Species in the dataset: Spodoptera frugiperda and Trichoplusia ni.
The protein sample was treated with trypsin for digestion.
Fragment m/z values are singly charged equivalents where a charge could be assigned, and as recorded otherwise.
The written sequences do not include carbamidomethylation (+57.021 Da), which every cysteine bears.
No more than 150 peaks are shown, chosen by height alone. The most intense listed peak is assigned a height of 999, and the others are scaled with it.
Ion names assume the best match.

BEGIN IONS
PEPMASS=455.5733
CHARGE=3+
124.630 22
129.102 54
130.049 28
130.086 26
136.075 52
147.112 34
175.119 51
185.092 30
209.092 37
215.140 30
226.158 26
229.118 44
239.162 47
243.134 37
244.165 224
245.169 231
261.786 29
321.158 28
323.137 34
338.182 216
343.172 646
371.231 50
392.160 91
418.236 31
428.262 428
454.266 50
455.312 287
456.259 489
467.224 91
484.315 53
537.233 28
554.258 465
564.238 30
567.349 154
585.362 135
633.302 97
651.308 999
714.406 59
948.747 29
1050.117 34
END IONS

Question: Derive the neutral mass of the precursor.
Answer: A neutral mass of 1363.698 Da follows from (m/z − 1.00728) × 3.

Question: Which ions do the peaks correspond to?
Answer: y1 175.119; y2 338.182; y3 467.224; y4 554.258; y5 651.308; b3 371.231; b4 484.315; b5 585.362; b6 714.406; y2-17 321.158; y4-17 537.233; y5-18 633.302; b5-18 567.349; internal PS 185.092; internal LT 215.140; internal LE 243.134; Imm-Y 136.075

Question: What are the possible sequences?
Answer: KLELTEPSEYR
Assignment confidence: 99%
Alternative assignments: none found

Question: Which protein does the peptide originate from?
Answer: Myosin-VIIa isoform X1 (LOC118273718, A0A9R0ENE9, Spodoptera frugiperda), residues 268 to 278 (not unique: other genes encoding it, 2).

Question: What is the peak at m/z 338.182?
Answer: The signal at m/z 338.182 corresponds to y2, namely the last 2 residues (YR), charge 1+.

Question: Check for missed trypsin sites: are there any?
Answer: n = 1; after K1.